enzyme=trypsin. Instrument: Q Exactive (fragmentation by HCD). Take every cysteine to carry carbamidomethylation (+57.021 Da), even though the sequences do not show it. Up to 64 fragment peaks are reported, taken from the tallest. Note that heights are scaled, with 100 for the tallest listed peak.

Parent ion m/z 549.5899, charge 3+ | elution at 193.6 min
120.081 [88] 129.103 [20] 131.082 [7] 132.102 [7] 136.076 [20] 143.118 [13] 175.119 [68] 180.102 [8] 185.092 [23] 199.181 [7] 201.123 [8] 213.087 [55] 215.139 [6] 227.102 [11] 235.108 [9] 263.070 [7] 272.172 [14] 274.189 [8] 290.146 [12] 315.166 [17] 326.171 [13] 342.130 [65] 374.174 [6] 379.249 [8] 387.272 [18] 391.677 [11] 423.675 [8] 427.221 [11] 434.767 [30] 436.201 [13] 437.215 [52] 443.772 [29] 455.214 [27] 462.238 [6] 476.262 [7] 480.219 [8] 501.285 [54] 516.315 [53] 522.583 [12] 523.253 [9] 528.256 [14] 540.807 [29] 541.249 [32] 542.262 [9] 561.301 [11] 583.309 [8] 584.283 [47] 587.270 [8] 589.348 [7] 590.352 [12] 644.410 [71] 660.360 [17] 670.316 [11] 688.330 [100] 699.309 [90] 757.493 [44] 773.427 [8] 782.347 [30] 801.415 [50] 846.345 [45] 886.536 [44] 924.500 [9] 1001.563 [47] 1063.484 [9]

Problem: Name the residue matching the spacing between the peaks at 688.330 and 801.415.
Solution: The gap is 113.085, which matches leucine or isoleucine (L/I), residue mass 113.084.

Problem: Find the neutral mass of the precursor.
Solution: 1645.748 Da, i.e. (m/z − 1.00728) × 3.

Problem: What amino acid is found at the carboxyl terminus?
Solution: R = arginine.

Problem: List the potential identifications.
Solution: KGEPEFLM(ox)DFFDR
Confidence in the match: near certain

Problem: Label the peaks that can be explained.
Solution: 688.33 b6 | 699.31 y5 | 120.08 immonium F | 175.12 y1 | 437.22 y3 | 801.42 b7 | 584.28 y4 | 846.35 y6 | 782.35 y6-CH4SO | 315.17 b3 | 528.26 p-CH4SO³⁺ | 290.15 y2 | 391.68 y6-CH4SO²⁺ | 670.32 b6-H2O | 1063.48 b9 | 523.25 b5-H2O | 480.22 y7²⁺ | 423.68 y6²⁺ | 374.17 int PEF

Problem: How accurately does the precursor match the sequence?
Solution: m/z calculated: 549.5888. Resulting error: +2.0 ppm.

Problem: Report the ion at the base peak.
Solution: Peak m/z 688.330 -> b6: the first 6 residues (KGEPEF), charge 1+.

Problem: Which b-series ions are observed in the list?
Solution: b3, b6, b7 and b9.

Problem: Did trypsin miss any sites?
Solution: 1 altogether: after K1.